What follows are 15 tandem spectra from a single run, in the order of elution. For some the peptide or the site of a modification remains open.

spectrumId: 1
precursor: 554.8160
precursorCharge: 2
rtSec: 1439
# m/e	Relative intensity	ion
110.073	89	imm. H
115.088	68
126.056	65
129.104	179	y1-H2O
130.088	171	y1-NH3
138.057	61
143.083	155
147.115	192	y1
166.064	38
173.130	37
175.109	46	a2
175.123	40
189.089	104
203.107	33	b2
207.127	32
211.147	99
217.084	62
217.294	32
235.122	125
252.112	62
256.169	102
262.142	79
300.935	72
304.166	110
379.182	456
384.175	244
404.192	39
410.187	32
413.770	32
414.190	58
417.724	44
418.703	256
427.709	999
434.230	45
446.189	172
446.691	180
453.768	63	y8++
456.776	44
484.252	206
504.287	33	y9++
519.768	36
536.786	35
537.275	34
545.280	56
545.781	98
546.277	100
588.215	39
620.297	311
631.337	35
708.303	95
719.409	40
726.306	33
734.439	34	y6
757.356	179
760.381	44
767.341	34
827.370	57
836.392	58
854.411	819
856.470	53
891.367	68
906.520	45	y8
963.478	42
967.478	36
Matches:
#1 TTTAHHVTIK (50%)

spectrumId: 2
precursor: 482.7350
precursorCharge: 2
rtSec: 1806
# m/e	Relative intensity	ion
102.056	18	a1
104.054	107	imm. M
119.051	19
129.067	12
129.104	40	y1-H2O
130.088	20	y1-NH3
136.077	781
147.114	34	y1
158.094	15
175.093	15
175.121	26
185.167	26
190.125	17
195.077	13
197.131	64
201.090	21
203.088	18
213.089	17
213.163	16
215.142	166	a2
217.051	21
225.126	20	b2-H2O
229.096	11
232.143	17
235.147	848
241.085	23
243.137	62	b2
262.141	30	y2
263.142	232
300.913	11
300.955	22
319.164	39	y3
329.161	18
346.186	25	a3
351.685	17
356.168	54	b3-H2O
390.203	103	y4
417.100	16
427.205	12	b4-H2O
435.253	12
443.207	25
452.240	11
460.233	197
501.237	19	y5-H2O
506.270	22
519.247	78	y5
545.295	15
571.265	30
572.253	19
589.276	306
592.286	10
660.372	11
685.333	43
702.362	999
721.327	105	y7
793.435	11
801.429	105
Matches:
#1 ELMAEAGDK with an M+1 precursor (95%)
Bond coverage: 6 of 8
Protein match: Phosphoglycerate kinase (pgk, A0A9Q3SV66)
Protein's organism: Leuconostoc gasicomitatum
Order not fixed by the main ion series: E1-L2, M3-A4

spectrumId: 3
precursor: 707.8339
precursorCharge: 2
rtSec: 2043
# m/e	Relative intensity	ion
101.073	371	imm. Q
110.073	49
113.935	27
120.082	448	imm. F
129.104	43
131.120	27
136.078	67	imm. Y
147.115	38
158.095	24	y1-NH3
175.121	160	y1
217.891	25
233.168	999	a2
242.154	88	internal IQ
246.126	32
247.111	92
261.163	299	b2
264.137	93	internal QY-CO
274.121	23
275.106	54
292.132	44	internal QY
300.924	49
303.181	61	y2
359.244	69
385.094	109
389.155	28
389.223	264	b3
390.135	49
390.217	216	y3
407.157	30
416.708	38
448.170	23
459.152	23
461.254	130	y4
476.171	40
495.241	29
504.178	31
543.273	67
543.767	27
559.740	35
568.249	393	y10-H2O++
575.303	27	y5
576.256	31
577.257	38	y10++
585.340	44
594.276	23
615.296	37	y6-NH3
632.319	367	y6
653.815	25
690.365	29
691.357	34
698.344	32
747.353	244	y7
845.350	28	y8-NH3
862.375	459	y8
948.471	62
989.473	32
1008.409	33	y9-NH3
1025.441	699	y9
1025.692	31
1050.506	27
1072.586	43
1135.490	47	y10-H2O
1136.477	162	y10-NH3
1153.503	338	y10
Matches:
#1 FIQYDDGNASQR with an M+1 precursor (99%)
Bond coverage: 10 of 11
Order not fixed by the main ion series: F1-I2

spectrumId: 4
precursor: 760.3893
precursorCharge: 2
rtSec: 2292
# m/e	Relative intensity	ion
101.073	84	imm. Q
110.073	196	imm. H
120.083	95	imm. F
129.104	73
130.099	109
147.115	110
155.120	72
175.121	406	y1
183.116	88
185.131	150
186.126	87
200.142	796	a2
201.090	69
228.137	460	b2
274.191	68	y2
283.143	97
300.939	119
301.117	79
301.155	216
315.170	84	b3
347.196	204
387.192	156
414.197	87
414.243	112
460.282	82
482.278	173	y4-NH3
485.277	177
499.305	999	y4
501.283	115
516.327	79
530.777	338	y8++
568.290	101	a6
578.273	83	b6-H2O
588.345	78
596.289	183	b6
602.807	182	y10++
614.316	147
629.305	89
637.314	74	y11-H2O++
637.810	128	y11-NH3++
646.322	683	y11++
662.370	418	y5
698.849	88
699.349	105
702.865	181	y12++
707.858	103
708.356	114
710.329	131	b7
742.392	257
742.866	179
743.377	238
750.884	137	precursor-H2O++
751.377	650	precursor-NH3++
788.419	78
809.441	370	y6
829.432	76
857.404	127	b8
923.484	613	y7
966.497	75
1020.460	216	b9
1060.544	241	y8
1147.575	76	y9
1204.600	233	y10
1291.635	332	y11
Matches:
#1 NLSGSHNFYPQVR with an M+1 precursor (99%)
Bond coverage: 11 of 12
Protein match: Uncharacterized protein (C122C_1299, A0ABP2B4V9)
Protein's organism: Leuconostoc gasicomitatum
Order not fixed by the main ion series: P10-Q11

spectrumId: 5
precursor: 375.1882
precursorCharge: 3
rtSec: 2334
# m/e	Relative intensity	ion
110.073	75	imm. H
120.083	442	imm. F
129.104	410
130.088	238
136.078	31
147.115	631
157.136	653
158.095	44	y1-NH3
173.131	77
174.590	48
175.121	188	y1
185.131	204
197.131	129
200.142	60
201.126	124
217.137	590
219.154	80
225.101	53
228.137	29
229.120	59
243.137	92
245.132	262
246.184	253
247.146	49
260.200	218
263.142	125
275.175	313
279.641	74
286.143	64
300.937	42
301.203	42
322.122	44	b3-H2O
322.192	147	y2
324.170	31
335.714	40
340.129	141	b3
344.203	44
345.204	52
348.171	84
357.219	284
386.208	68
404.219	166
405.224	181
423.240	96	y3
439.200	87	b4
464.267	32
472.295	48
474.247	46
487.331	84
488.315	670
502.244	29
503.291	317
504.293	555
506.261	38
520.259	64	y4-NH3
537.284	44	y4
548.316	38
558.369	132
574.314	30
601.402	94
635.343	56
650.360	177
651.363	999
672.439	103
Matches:
#1 DSHVFNTFR with an M+1 precursor (90%)
Bond coverage: 6 of 8
Order not fixed by the main ion series: D1-H3

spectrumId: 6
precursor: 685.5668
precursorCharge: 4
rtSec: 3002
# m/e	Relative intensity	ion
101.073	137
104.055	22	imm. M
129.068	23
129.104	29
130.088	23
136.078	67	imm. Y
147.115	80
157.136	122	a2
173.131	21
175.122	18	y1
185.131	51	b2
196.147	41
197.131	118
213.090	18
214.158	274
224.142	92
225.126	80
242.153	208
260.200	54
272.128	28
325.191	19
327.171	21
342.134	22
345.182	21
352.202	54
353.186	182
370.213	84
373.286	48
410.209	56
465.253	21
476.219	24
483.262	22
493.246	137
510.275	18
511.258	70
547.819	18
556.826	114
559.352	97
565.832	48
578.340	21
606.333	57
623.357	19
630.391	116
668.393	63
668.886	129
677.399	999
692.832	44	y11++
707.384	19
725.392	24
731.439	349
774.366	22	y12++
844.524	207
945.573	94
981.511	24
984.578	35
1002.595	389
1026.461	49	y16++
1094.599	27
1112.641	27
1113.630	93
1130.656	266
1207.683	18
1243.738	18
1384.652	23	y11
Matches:
#1 AITN[+0.9840]GVMPDEYYPNHDAIDFYHR (55%)

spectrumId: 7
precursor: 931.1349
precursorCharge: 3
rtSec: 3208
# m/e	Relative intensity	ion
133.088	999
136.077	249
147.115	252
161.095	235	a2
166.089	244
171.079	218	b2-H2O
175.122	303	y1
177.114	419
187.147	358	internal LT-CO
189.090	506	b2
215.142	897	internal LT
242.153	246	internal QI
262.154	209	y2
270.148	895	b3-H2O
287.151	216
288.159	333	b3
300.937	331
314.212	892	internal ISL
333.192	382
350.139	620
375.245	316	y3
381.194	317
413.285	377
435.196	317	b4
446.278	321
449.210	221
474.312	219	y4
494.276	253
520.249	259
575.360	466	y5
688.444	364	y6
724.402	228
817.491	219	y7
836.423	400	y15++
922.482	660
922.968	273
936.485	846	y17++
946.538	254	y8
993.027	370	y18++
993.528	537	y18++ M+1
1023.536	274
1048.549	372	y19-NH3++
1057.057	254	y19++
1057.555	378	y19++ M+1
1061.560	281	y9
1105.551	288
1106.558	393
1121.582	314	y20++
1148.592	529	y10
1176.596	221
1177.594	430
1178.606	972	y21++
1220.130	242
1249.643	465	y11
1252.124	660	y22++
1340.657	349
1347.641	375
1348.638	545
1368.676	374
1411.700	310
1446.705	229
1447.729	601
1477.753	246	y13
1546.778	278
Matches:
#1 STVM[+15.9949]NEQISLGHDLTSDEELTVLSR with an M+1 precursor (99%)
Bond coverage: 20 of 24
Order not fixed by the main ion series: S1-T2, S9-L10, G11-H12, D13-L14

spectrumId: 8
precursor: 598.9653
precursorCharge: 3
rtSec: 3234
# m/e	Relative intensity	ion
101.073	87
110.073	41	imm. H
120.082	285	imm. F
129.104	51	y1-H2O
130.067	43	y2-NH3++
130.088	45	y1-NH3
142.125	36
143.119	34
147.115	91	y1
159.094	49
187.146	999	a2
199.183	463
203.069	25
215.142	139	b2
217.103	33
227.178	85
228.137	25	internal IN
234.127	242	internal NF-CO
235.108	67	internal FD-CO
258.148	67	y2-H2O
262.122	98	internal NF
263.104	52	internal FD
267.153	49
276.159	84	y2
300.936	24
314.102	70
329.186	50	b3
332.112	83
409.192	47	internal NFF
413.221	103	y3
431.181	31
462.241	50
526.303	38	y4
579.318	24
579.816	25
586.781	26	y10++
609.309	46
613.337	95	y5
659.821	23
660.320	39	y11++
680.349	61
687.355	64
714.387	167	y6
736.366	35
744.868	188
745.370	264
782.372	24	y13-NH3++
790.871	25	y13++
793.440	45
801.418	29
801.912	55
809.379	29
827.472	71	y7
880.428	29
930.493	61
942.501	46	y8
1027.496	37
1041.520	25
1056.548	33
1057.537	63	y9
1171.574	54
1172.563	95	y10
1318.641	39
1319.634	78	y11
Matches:
#1 TINFFDN[+0.9840]DLTSLHEK (95%)
Mass error: +15.0 ppm
Bond coverage: 13 of 14
Order not fixed by the main ion series: T1-I2

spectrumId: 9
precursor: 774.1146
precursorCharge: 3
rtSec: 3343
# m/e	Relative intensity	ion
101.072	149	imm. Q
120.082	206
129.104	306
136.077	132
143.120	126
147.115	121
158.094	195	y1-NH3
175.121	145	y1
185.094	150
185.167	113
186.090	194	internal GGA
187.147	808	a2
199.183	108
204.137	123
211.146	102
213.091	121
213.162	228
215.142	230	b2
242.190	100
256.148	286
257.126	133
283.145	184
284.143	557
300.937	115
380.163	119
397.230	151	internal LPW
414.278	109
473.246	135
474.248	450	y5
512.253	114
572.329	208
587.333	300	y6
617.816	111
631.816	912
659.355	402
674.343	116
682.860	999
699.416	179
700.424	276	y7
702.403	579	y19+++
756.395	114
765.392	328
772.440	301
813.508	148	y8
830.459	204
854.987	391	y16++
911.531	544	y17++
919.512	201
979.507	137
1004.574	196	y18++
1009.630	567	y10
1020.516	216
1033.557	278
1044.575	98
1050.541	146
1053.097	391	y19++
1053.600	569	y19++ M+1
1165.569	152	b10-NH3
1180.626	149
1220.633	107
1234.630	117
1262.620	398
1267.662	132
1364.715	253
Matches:
#1 TLPWLSNNQQKPVILLGGANR with an M+1 precursor (99%)
Bond coverage: 10 of 20
Protein match: Exopolyphosphatase (C122C_0764, A0A9Q3SZD7)
Protein's organism: Leuconostoc gasicomitatum
Order not fixed by the main ion series: T1-L2, S6-K11, P12-V13, G17-N20

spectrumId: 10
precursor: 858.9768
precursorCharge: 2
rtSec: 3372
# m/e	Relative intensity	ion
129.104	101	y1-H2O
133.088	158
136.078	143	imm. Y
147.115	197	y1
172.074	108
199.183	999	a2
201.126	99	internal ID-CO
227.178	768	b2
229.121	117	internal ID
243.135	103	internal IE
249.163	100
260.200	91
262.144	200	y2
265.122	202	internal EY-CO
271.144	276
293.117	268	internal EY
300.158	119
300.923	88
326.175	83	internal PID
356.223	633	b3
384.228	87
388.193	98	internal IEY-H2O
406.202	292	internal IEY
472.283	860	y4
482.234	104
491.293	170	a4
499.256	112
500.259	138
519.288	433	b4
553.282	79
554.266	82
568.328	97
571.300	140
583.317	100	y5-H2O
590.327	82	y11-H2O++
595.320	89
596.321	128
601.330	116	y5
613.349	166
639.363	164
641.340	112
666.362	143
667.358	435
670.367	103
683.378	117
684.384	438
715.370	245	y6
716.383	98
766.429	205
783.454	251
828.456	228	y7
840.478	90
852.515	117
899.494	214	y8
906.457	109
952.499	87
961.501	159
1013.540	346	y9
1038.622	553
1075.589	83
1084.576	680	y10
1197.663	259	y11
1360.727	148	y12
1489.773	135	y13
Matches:
#1 LIEYIANALNEPIDK with an M+1 precursor (99%)
Bond coverage: 12 of 14
Order not fixed by the main ion series: P12-I13

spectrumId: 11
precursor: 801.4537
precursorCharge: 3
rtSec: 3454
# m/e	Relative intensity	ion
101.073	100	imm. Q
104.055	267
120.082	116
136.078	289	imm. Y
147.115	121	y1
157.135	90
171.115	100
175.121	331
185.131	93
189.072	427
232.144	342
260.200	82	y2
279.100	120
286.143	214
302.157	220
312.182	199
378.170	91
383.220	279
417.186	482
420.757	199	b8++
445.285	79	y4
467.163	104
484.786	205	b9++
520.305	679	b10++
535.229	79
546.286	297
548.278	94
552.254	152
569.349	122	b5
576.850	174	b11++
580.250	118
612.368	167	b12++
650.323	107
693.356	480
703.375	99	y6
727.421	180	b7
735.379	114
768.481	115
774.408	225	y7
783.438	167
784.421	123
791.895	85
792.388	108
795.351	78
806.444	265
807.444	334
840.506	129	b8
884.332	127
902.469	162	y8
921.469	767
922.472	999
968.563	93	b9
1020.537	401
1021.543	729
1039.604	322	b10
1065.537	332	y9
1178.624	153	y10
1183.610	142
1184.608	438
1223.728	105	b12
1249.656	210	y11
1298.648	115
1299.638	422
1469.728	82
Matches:
#1 RIEAVTGLQAIALYQAEENALK with an M+1 precursor (99%)
Bond coverage: 14 of 21
Protein match: Alanine--tRNA ligase (alaS, A0ABP2B520)
Protein's organism: Leuconostoc gasicomitatum
Order not fixed by the main ion series: R1-V5, T6-G7, N19-A20

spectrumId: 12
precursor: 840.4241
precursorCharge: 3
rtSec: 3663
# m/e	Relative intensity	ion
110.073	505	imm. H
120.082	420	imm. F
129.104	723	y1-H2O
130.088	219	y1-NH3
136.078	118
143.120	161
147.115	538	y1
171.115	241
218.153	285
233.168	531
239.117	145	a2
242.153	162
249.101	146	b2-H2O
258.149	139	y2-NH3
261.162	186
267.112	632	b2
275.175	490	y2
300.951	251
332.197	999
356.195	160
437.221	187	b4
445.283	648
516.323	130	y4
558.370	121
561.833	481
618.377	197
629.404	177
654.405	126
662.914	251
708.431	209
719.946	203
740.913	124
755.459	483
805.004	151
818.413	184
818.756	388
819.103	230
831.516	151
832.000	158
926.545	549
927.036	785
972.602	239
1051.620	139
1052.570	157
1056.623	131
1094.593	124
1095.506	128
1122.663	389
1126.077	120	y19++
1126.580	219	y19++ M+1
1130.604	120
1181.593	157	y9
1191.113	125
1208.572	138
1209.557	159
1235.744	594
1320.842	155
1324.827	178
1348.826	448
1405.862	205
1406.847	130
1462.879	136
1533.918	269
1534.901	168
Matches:
#1 HEGILEDEDGIKELFM[+15.9949]ELQQK with an M+2 precursor (90%)
Bond coverage: 6 of 20
Protein match: Aldehyde-alcohol dehydrogenase (adhE, A0AB35G039)
Protein's organism: Leuconostoc gelidum
Order not fixed by the main ion series: H1-E2, G3-I4, L5-K12, E13-E17, L18-Q19

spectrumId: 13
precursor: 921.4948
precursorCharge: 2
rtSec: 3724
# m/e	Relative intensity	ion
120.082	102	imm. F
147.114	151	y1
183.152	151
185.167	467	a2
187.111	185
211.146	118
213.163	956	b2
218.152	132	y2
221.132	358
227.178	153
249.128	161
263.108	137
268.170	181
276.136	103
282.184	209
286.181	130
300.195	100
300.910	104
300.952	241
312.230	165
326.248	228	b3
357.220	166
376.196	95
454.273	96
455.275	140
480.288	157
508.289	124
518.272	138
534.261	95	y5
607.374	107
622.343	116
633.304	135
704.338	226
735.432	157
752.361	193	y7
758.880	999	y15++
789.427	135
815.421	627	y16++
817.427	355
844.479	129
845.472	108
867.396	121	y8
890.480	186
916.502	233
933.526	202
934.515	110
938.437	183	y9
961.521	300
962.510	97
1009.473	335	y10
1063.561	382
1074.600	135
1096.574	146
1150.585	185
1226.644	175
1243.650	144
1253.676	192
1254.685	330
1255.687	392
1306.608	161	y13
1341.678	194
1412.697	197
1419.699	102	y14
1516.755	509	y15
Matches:
#1 LVLPID[-18.0106]SLAADAFSNDAK (35%)
#2 LVLPID[-18.0106]SIAADAFSNDAK (35%)
#3 LVLPIDS[-18.0106]LAADAFSNDAK (20%)

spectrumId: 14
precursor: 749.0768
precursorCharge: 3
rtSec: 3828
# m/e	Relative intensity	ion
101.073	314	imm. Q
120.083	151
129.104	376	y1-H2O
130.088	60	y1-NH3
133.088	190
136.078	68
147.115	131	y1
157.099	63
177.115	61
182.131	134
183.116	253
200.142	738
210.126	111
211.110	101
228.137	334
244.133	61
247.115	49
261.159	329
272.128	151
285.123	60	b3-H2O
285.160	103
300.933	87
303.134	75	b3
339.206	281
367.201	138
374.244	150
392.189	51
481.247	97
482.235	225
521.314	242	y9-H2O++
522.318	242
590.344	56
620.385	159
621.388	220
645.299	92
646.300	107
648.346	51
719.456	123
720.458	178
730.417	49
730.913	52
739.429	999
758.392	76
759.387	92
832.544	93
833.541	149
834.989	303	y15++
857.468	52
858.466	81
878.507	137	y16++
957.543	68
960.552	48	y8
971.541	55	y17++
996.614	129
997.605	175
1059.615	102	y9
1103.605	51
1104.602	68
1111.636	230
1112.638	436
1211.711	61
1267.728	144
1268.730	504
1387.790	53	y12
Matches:
#1 SSQWSPALNTLVQELSDLKK with an M+1 precursor (90%)
Bond coverage: 7 of 19
Protein match: C40 family peptidase (C122C_0531, A0A9Q3SVH8)
Protein's organism: Leuconostoc gasicomitatum
Order not fixed by the main ion series: S1-Q3, P6-L8, N9-L11, Q13-K19

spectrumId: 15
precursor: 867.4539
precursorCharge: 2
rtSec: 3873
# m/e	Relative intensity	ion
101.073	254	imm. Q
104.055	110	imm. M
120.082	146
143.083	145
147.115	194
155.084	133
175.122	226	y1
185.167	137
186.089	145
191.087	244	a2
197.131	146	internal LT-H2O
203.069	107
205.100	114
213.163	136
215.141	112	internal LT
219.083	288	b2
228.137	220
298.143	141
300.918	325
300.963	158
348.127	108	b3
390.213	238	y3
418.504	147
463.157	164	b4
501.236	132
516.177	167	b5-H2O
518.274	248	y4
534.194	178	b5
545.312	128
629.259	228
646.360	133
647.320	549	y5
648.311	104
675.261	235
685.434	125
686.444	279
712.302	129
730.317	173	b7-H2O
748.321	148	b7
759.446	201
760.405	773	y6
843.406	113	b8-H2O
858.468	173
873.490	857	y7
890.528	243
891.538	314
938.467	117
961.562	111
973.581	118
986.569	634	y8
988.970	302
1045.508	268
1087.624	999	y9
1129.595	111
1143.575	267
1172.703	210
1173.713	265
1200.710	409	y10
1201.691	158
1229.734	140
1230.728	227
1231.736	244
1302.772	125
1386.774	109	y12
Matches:
#1 SMEN[+0.9840]ALTLLLEQSQR (99%)
Mass error: +15.4 ppm
Bond coverage: 12 of 14
Order not fixed by the main ion series: S1-M2, S13-Q14

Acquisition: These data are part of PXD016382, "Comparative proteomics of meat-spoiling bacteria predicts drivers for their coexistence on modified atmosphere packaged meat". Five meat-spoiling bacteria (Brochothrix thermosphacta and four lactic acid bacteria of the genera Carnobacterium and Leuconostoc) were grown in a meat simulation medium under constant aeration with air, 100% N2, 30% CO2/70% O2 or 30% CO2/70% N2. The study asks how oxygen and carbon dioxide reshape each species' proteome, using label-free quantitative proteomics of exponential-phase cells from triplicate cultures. Experimental condition: material: bacterial cells; medium: meat simulation medium; time: exponential growth phase. Digestion: trypsin. Tandem mass spectra were obtained on Q Exactive HF-X by means of HCD fragmentation.